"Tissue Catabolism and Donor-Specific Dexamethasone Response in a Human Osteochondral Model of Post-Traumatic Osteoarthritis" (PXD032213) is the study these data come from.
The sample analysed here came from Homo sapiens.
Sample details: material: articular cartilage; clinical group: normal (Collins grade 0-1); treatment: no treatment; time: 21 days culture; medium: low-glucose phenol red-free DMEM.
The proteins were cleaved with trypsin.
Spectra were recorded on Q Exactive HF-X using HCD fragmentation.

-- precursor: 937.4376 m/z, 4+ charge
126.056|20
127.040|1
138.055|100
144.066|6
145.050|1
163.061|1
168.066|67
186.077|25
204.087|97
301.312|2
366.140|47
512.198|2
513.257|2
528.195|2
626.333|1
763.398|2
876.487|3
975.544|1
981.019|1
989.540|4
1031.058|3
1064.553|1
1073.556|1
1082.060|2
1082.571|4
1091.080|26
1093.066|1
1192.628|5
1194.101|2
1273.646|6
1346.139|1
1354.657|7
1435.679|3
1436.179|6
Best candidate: NSFNISNLLVLHLSHNR plus an N-glycan near 1769 Da; its composition is open (prob. 90%)
Fragment matches: 513.257 y4, 626.333 y5, 763.398 y6, 876.487 y7, 975.544 y8, 138.055 HexNAc fragment, 144.066 HexNAc fragment, 168.066 HexNAc-2H2O, 186.077 HexNAc-H2O, 204.087 HexNAc, 366.140 HexHexNAc, 512.198 HexHexNAcFuc, 528.195 Hex2HexNAc, 989.540 Y0++, 1091.080 Y1++, 1192.628 Y2++, 1273.646 Y3++, 1354.657 Y4++, 1435.679 Y5++, 1436.179 Y5++ iso1